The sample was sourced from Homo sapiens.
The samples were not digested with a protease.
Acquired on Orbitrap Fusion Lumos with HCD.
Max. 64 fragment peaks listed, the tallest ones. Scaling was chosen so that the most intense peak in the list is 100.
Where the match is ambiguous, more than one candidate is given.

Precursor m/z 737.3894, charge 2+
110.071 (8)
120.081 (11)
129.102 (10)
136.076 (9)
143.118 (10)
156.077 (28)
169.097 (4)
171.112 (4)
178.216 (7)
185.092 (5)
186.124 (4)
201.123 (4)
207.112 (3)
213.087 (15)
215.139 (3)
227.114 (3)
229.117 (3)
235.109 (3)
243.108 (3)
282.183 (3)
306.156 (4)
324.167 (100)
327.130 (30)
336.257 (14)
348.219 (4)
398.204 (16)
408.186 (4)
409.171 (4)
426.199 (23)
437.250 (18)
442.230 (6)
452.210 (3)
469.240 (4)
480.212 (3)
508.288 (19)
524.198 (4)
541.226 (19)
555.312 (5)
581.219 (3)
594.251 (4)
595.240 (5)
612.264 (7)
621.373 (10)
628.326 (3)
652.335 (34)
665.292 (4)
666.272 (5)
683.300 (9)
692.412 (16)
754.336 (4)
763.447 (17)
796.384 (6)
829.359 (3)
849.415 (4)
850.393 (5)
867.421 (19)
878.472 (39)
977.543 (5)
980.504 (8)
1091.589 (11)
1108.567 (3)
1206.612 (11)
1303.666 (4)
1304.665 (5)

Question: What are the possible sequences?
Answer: GIPDNVDAALALPAH
Reliability: 99%

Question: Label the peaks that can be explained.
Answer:
110.07 → immonium H
143.12 → a2
156.08 → y1
169.10 → internal-PA
171.11 → b2
185.09 → internal-PD-CO
213.09 → internal-PD
227.11 → y2
282.18 → internal-ALP
306.16 → y3-H2O
324.17 → y3
327.13 → internal-PDN
426.20 → internal-PDNV
437.25 → y4
480.21 → b5-NH3
508.29 → y5
541.23 → internal-PDNVD
612.26 → internal-PDNVDA
621.37 → y6
652.34 → y13 2+
692.41 → y7
763.45 → y8
878.47 → y9
977.54 → y10
1091.59 → y11
1206.61 → y12
1303.67 → y13
1304.67 → y13 isotope

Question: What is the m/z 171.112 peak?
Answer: The ion b2 accounts for m/z 171.112: the first 2 residues (GI), charge 1+.